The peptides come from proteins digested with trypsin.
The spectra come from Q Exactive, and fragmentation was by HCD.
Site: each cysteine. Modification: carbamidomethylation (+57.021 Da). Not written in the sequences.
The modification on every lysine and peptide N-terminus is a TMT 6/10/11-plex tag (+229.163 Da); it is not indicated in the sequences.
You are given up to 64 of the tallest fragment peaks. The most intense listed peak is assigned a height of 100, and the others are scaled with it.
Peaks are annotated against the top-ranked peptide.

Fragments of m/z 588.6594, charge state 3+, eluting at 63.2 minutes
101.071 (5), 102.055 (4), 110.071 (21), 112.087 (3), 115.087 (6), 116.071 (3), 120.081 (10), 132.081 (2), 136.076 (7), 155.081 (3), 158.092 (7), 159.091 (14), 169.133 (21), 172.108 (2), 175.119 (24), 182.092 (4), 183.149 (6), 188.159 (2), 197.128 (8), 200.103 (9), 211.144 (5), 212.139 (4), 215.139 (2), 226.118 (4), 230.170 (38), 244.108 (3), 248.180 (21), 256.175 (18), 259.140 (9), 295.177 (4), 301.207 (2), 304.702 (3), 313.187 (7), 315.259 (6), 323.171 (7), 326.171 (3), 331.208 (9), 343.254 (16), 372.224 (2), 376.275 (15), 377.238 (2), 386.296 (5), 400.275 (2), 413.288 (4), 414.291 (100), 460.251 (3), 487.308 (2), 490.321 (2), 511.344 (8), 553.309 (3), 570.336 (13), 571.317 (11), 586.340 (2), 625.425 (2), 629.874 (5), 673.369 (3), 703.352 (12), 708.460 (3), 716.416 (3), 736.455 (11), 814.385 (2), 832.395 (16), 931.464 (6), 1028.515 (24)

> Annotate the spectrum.
175.12 y_1+, 331.21 y_3+, 460.25 y_4+, 703.35 y_6+, 832.40 y_7+, 931.46 y_8+, 1028.52 y_9+, 343.25 b_1+, 414.29 b_2+, 511.34 b_3+, 736.46 b_5+, 158.09 y_1-NH3+, 256.18 y_2-H2O+, 814.39 y_7-H2O+, 315.26 a_1+, 386.30 a_2+, 708.46 a_5+, 169.13 internal PV-CO, 197.13 internal PV, 226.12 internal PQ, 244.11 internal GW, 323.17 internal PPQ, 326.17 internal PVE, 101.07 Q immonium, 102.06 E immonium, 112.09 R-NH3 immonium, 159.09 W immonium, 230.17 cleaved tag

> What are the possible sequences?
LAPPQPVEGWEGVR [near certain, 99%]

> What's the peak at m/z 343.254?
The peak at m/z 343.254 belongs to b_1+, i.e. the first residue (L), charge 1+.

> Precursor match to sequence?
The expected m/z is 588.6596, making the error -0.3 ppm.

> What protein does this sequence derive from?
Carboxylic ester hydrolase (LOC100691066, A0A669D7T7), residues 93 to 106; number of other genes with the same peptide: 3.

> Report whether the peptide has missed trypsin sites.
No site was missed.